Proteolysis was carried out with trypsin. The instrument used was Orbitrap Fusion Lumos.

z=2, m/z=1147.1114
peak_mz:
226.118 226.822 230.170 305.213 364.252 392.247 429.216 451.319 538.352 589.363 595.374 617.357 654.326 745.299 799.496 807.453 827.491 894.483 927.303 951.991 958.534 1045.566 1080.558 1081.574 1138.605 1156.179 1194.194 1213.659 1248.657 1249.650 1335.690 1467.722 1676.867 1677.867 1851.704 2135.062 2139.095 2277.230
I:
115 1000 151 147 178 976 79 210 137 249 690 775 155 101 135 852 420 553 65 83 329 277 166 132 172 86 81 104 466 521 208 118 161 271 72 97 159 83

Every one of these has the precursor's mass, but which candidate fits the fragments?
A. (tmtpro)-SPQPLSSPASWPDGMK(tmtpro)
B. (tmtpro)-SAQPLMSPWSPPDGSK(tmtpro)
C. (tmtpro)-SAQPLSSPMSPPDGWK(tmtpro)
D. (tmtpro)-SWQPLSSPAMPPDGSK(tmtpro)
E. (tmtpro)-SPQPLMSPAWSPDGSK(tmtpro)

Candidate E: (tmtpro)-SPQPLMSPAWSPDGSK(tmtpro). Matches (b and y ions) = 5 for A, 5 for B, 2 for C, 5 for D and 15 for E.

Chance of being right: 99%
Matched peaks: 226.118 int PQ | 305.213 cleaved tag | 364.252 a1 | 392.247 b1 | 429.216 int PLMS | 451.319 y1 | 538.352 y2 | 589.363 a3 | 595.374 y3 | 617.357 b3 | 654.326 int PQPLMS | 799.496 a5 | 807.453 y5 | 827.491 b5 | 894.483 y6 | 958.534 b6 | 1045.566 b7 | 1080.558 y7 | 1138.605 p-NH3^2+ | 1213.659 b9 | 1248.657 y9 | 1249.650 y9 isotope | 1335.690 y10 | 1676.867 y13 | 1677.867 y13 isotope